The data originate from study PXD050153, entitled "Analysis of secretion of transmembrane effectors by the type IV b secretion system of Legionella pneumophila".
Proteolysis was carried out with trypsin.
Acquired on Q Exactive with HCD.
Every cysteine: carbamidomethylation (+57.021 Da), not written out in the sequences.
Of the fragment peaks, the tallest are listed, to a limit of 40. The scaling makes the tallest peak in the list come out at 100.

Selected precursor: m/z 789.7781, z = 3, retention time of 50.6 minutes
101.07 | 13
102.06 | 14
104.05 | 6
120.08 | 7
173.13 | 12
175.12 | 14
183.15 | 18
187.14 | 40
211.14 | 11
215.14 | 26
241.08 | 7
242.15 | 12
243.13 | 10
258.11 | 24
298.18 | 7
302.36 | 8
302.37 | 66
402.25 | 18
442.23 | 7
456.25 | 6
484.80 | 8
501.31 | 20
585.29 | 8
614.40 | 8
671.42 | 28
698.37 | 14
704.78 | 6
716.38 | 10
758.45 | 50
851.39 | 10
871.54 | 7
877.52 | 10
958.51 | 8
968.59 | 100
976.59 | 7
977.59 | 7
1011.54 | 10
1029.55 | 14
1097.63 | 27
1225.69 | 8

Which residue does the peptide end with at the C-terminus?
Arginine, i.e. R.

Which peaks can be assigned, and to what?
mz,ion
175.12,y1
402.25,y4
501.31,y5
614.40,y6
671.42,y7
758.45,y8
871.54,y9
968.59,y10
484.80,y10^2
1097.63,y11
1225.69,y12
215.14,b2
716.38,b7
958.51,b9
1029.55,b10
298.18,b3-18
456.25,b5-18
585.29,b6-18
698.37,b7-18
1011.54,b10-18
187.14,a2
183.15,internal PL-28
211.14,internal PL
242.15,internal LQ
243.13,internal EI
258.11,internal QE
442.23,internal EALQ
101.07,imm(Q)
102.06,imm(E)

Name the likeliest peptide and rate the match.
1. TLTSAEILEALQEPLSGIVGAVR (confidence 0.99)